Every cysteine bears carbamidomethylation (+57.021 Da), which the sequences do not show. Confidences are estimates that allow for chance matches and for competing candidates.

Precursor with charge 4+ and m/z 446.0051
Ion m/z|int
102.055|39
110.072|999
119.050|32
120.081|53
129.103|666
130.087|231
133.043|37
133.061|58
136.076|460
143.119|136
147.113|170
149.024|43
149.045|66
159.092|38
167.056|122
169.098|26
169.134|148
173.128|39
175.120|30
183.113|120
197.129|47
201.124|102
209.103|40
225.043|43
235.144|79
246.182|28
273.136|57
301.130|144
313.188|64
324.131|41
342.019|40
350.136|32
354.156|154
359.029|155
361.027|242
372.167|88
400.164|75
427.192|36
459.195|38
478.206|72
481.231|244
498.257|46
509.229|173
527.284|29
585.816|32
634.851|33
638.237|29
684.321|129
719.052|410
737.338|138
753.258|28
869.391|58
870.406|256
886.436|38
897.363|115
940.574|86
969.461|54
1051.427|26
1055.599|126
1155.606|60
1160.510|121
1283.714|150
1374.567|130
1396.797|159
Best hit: GVEVLLDDRVERPGVK
Posterior probability: 90%
Could also be: none
Mods: none | Formula: C77H133N23O25 | Error: +3.9 ppm | Share of listed intensity explained: 22% | Bond coverage: 7 of 15 | Measured neutral mass: 1779.991 Da | Order not fixed by the main ion series: G1-V4, R9-G14
Peak annotations:
147.113: y1
246.182: y2
940.574: y8
1055.599: y9
585.816: y10²⁺
1283.714: y11
1396.797: y12
130.087: y1-NH3
129.103: a2
102.055: E immonium
Probable co-eluting peptide: HYAHIDCPGHADYVK (4+, m/z 446.46): b2 301.130, b3 372.167, b4 509.229, b6 737.338, b12 1374.567

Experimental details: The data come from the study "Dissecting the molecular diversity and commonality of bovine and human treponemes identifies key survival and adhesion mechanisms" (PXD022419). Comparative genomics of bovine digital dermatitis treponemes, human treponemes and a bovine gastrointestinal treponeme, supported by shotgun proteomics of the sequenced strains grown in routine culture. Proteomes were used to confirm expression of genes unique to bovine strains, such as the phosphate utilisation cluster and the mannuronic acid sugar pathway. The sample: organism: Treponema sp. T19; material: cell pellet. Protease for the digest: trypsin. The peptides were measured on Q Exactive.